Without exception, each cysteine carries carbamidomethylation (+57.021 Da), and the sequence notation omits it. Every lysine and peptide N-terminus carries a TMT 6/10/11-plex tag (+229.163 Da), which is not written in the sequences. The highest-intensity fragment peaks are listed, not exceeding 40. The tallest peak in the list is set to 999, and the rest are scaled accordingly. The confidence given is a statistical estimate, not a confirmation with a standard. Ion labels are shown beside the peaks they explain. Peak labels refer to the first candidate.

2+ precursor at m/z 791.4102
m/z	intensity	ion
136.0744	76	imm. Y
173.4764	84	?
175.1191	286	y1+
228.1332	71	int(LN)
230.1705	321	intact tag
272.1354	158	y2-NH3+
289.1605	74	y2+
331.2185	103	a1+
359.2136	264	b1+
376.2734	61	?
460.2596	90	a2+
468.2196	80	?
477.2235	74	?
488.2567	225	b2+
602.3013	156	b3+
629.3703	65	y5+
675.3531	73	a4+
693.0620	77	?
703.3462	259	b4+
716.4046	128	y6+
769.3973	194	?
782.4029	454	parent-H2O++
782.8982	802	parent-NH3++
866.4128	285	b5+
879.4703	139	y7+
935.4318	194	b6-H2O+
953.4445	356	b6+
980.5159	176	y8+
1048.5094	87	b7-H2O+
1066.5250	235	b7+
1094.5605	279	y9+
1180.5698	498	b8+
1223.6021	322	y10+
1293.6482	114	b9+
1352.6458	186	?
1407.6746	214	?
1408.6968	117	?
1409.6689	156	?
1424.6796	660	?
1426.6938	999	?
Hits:
1. EENTYSLNINR [confident, 99%]
Mods: only the fixed ones
Share of listed intensity explained: 68%
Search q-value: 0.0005
Order taken from the database: none

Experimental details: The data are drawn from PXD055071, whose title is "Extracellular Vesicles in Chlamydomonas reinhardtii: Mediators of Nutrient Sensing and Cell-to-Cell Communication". Sample source (organism): Chlamydomonas reinhardtii. Conditions of this sample: material: extracellular vesicles from culture medium. The protease here was trypsin. Fragment spectra were generated by HCD and measured on Orbitrap Fusion.